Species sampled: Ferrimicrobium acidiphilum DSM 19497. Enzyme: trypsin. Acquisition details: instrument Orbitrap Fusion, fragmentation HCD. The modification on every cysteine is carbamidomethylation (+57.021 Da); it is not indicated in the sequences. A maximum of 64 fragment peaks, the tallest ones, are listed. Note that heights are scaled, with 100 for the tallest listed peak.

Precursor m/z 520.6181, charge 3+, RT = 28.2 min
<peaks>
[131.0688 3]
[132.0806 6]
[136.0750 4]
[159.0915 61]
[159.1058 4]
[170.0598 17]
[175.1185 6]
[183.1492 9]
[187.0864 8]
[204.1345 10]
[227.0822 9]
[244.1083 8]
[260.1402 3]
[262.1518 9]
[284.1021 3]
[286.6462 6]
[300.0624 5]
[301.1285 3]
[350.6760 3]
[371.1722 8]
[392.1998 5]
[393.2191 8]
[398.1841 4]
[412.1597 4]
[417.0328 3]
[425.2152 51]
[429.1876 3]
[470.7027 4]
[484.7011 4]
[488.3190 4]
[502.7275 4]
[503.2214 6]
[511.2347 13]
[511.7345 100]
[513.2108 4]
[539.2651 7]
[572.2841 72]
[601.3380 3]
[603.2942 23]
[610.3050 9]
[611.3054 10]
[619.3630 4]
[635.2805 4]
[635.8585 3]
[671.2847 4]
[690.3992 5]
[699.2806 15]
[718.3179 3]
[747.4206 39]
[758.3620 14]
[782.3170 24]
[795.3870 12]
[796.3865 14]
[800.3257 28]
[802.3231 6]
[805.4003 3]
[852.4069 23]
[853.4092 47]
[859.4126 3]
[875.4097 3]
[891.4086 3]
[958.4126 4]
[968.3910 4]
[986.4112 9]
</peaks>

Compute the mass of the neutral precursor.
The value is 1558.832 Da, the product of (m/z − 1.00728) and 3.

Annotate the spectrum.
y1: 175.1185
b6(2+): 350.6760
y4: 488.3190
b5: 603.2942
y5: 619.3630
y6: 690.3992
y7: 747.4206

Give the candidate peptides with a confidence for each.
LREGM[+15.9949]PIGAMVTLR (prob. 99%)

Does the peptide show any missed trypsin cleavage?
1, namely after R2.

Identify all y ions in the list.
y1, y4, y5, y6 and y7.